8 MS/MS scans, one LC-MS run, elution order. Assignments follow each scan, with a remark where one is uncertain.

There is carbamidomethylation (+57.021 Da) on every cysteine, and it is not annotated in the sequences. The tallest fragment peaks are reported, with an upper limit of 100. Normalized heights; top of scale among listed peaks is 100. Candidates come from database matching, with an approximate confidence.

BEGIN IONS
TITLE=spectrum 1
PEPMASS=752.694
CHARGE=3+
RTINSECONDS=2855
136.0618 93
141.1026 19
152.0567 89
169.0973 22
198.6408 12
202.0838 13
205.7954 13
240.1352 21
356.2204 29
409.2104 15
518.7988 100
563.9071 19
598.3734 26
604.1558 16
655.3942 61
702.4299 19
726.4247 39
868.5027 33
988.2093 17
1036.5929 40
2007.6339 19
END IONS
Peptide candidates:
#1 QRS[+79.9663]PS[+79.9663]PAPAPAPAAAAGPPTRK - 0.60
Precursor neutral mass: 2255.060 Da
Identified fragments: {"y(5)": 598.3734, "y(6)": 655.3942, "y(7)": 726.4247, "y(9)": 868.5027, "y(11)": 1036.5929, "y(11)++": 518.7988, "int(PA-CO)": 141.1026, "int(PA)": 169.0973, "int(APA)": 240.1352}

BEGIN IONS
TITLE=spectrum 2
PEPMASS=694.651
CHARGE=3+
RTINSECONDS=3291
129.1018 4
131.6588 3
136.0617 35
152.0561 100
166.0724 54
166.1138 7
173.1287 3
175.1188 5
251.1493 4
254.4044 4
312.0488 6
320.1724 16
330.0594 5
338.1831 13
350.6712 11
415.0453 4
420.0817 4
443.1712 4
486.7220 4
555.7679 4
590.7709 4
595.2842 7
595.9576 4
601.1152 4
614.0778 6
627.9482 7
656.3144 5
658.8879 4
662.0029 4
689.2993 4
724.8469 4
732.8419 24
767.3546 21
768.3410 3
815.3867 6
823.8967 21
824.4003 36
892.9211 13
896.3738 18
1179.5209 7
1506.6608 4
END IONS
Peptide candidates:
#1 SLHLS[+79.9663]PQEQSASYQDRR - 0.90
Backbone bonds with an ion: 7 of 16; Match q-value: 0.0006; Species: Homo sapiens; Precursor neutral mass: 2080.931 Da
Identified fragments: {"y(1)": 175.1188, "y(2)++": 166.1138, "y(6)": 824.4003, "y(9)++": 555.7679, "y(12)++": 732.8419, "y(15)+++": 627.9482, "b(3)": 338.1831, "y(13)-H3PO4++": 767.3546, "y(14)-H3PO4++": 823.8967, "b(3)-H2O": 320.1724, "a(2)": 173.1287}

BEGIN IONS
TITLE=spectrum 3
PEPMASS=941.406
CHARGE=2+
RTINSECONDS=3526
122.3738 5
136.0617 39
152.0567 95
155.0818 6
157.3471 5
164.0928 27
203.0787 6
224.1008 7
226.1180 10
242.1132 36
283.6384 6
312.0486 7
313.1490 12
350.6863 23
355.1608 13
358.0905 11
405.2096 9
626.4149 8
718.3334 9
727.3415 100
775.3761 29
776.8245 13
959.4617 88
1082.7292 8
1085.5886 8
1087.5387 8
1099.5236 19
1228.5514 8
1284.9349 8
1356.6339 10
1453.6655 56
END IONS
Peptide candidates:
#1 ASTAPGAEAS[+79.9663]PSPCITER - 0.90
Backbone bonds with an ion: 3 of 17; Species: Homo sapiens; Precursor neutral mass: 1880.797 Da
Identified fragments: {"y(3)": 405.2096, "y(6)": 775.3761, "y(8)": 959.4617, "y(10)-H3PO4": 1099.5236, "y(11)-H3PO4": 1228.5514, "y(13)-H3PO4": 1356.6339, "y(14)-H3PO4": 1453.6655, "y(14)-H3PO4++": 727.3415, "b(3)-H2O": 242.1132, "b(4)-H2O": 313.1490, "int(PG)": 155.0818, "int(APG)": 226.1180, "int(PGAE)": 355.1608}

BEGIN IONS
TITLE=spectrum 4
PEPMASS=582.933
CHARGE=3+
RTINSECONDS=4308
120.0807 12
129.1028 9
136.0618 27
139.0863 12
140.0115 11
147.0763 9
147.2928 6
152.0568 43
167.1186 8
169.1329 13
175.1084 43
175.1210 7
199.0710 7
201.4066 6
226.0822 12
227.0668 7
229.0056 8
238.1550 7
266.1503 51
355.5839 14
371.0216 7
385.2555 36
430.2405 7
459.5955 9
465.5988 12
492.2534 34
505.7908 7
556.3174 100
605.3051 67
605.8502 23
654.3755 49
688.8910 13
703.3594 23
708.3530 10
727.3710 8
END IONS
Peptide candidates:
#1 SSS[+79.9663]PVTELASRS[+79.9663]PIR - 0.50
#2 S[+79.9663]SSPVTELASRS[+79.9663]PIR - 0.20
#3 SS[+79.9663]SPVTELASRS[+79.9663]PIR - 0.15
#4 SSS[+79.9663]PVTELAS[+79.9663]RSPIR - 0.05
Species: Homo sapiens; Precursor neutral mass: 1745.777 Da
Identified fragments (top candidate): {"y(1)": 175.1210, "y(3)": 385.2555, "y(5)": 708.3530, "y(10)++": 605.3051, "y(12)++": 703.3594, "y(9)-H3PO4++": 505.7908, "y(10)-H3PO4++": 556.3174, "y(11)-H3PO4++": 605.8502, "y(12)-H3PO4++": 654.3755, "a(2)": 147.0763}

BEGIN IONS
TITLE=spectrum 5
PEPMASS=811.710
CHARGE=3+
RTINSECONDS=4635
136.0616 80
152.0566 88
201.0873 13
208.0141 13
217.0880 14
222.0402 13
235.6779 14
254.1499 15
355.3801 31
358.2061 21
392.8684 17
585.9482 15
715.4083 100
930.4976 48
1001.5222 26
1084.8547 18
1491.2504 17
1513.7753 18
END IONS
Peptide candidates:
#1 AESSSSISSSASLS[+79.9663]AANTPTVGVSR - 0.10
#2 AESSSSISSSAS[+79.9663]LSAANTPTVGVSR - 0.10
#3 AES[+79.9663]SSSISSSASLSAANTPTVGVSR - 0.05
#4 AESSS[+79.9663]SISSSASLSAANTPTVGVSR - 0.05
Precursor neutral mass: 2432.108 Da
Identified fragments (top candidate): {"y(7)": 715.4083, "y(7)++": 358.2061, "y(9)": 930.4976, "y(10)": 1001.5222, "b(2)": 201.0873}

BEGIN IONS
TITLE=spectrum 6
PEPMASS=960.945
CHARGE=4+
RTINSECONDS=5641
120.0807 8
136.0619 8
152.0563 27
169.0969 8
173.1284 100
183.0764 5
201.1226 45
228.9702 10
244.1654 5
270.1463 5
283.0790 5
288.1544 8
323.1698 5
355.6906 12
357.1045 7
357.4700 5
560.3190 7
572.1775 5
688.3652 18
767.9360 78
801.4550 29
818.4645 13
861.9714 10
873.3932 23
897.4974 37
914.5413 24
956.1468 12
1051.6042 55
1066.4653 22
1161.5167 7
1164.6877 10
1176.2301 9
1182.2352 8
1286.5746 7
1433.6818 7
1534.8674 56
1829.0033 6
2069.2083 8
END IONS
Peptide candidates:
#1 TVSSDGCST[+79.9663]PSREEGGCSLASTPATTLHLLQLSGQR - 0.40
#2 TVSSDGCS[+79.9663]TPSREEGGCSLASTPATTLHLLQLSGQR - 0.15
#3 TVSSDGCSTPS[+79.9663]REEGGCSLASTPATTLHLLQLSGQR - 0.15
#4 TVSS[+79.9663]DGCSTPSREEGGCSLASTPATTLHLLQLSGQR - 0.10
Precursor neutral mass: 3839.751 Da
Identified fragments (top candidate): {"y(5)": 560.3190, "y(6)": 688.3652, "y(7)": 801.4550, "y(8)": 914.5413, "y(9)": 1051.6042, "y(10)": 1164.6877, "y(14)": 1534.8674, "y(14)++": 767.9360, "y(15)++": 818.4645, "y(16)++": 861.9714, "y(17)++": 897.4974, "y(27)+++": 956.1468, "b(2)": 201.1226, "b(3)": 288.1544, "b(3)-H2O": 270.1463, "a(2)": 173.1284, "int(PA)": 169.0969}

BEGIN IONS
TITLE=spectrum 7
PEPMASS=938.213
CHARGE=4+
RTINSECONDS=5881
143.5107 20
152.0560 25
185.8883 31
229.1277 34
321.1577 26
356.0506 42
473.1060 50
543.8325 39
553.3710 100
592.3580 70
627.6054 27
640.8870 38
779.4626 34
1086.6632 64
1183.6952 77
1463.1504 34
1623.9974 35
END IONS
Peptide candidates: unassigned
Precursor neutral mass: 3748.823 Da

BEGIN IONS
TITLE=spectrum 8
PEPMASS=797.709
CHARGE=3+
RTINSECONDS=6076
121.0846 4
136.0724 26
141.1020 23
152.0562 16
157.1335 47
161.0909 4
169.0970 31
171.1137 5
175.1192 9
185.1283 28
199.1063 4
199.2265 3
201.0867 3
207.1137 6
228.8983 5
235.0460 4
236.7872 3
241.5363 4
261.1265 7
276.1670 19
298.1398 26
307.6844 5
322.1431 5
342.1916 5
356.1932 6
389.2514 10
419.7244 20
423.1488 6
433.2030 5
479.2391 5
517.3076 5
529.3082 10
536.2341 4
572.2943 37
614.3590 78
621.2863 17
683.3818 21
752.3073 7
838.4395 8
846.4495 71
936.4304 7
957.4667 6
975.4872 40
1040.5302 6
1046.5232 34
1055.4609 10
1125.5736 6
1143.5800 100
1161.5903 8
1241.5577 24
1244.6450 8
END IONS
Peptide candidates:
#1 AILGSYDSELTPAEYS[+79.9663]PQLTR - 0.99
Backbone bonds with an ion: 8 of 20; Species: Homo sapiens; Precursor neutral mass: 2390.105 Da
Identified fragments: {"y(1)": 175.1192, "y(2)": 276.1670, "y(3)": 389.2514, "y(4)": 517.3076, "y(5)": 614.3590, "y(5)++": 307.6844, "y(10)": 1241.5577, "y(10)++": 621.2863, "b(2)": 185.1283, "b(9)": 936.4304, "y(6)-H3PO4": 683.3818, "y(6)-H3PO4++": 342.1916, "y(7)-H3PO4": 846.4495, "y(8)-H3PO4": 975.4872, "y(8)-H2O": 1055.4609, "y(9)-H3PO4": 1046.5232, "y(10)-H3PO4": 1143.5800, "y(10)-H3PO4++": 572.2943, "a(2)": 157.1335, "int(PA-CO)": 141.1020, "int(PA)": 169.0970, "int(LG)": 171.1137, "int(TP)": 199.1063, "int(AE)": 201.0867, "int(PAE)": 298.1398, "int(GSYD)": 423.1488}

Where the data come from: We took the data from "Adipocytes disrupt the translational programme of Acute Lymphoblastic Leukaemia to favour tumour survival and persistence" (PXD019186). Sample: Homo sapiens. The proteins were cleaved with trypsin. Measurements were performed with Q Exactive as the instrument.